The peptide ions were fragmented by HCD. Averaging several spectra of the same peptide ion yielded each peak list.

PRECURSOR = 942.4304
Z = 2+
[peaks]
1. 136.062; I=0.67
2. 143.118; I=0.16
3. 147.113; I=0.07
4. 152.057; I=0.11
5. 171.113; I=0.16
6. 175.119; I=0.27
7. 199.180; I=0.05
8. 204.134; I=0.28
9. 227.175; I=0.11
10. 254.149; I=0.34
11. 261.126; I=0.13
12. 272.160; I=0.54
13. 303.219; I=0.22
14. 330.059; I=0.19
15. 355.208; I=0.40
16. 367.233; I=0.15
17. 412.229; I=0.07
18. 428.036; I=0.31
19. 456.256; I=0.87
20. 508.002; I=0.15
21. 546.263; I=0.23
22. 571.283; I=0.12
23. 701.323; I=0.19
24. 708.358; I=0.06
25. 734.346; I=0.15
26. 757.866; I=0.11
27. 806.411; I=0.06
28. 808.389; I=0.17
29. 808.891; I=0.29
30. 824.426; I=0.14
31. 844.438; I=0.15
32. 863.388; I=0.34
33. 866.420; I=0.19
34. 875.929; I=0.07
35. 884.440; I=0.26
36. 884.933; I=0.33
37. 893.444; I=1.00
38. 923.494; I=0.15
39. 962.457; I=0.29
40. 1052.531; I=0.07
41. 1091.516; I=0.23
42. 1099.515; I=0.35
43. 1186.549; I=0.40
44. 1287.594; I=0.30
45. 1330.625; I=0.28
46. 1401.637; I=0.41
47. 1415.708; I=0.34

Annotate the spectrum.
y1 at 175.119, b2 at 171.113, b3 at 272.160, b8 at 824.426, b9 at 923.494, b10 at 1052.531, b12 at 1330.625, y3-H3PO4 at 355.208, y4-H3PO4 at 456.256, y5-H3PO4 at 571.283, y6-H3PO4 at 734.346, y7-H3PO4 at 863.388, y8-H3PO4 at 962.457, y9-H3PO4 at 1099.515, y10-H3PO4 at 1186.549, y11-H3PO4 at 1287.594, y12-H3PO4 at 1401.637, y12-H3PO4^2 at 701.323, y13-H3PO4^2 at 757.866, y14-H3PO4^2 at 808.389, b3-H2O at 254.149, b4-H2O at 367.233, b8-H2O at 806.411, a2 at 143.118, parent-H3PO4^2 at 893.444, y14-H3PO4^2 13C at 808.891

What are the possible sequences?
GITINTSHVEYDTPT(+79.97)R
Est. probability: 85%
Alternative assignments: GITINTSHVEYDT(+79.97)PTR (confidence 15%)

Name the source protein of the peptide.
Elongation factor Tu 2 (tufB, P0CE48), residues 60 to 75 (not unique: other genes encoding it, 1).

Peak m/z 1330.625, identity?
The peak at m/z 1330.625 is b12: the first 12 residues (GITINTSHVEYD), charge 1+.

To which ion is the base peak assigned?
m/z 893.444 = parent-H3PO4^2; the whole peptide after loss of phosphoric acid.